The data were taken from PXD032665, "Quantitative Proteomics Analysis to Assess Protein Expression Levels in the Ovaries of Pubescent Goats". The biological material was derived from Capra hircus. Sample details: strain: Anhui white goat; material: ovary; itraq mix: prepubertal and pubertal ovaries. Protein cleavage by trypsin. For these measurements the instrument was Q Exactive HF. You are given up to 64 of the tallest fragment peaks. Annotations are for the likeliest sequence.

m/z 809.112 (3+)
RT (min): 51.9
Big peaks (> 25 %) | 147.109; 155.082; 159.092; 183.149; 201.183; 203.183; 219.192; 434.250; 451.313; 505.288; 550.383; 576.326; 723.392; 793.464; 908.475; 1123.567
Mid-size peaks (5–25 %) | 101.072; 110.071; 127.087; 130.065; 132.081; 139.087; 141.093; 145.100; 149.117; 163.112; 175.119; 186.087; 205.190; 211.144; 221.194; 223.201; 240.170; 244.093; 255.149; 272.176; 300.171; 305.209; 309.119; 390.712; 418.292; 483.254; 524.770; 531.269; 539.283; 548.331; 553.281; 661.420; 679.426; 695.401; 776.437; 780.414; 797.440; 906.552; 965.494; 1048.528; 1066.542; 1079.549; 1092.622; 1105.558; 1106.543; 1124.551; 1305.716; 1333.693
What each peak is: 451.313 y_1+ | 550.383 y_2+ | 679.426 y_3+ | 793.464 y_4+ | 906.552 y_5+ | 1092.622 y_6+ | 434.250 b_1+ | 505.288 b_2+ | 576.326 b_3+ | 723.392 b_4+ | 780.414 b_5+ | 908.475 b_6+ | 965.494 b_7+ | 1066.542 b_8+ | 1123.567 b_9+ | 1333.693 b_11+ | 661.420 y_3-H2O+ | 776.437 y_4-NH3+ | 1048.528 b_8-H2O+ | 1105.558 b_9-H2O+ | 1106.543 b_9-NH3+ | 548.331 a_3+ | 695.401 a_4+ | 127.087 int GP-CO | 155.082 int GP | 183.149 int PI-CO | 186.087 int GQ | 211.144 int PI | 244.093 int NE | 272.176 int IW-CO | 300.171 int IW | 101.072 imm Q | 159.092 imm W | 305.209 tag ion
Best candidate: (itraq8)-EAAFGQGTGPIWLNEVK(itraq8)
Est. probability: 0.99
Mods: an iTRAQ 8-plex tag on the N-terminus and an iTRAQ 8-plex tag on K17
Elemental formula: C97[13C]14H173N27[15N]2O31
Calculated monoisotopic mass: 2424.3263 Da
Share of listed intensity explained: 69%
Cleavages seen: 15 of 16
Measured neutral mass: 2424.314 Da
Order not fixed by the main ion series: P10-I11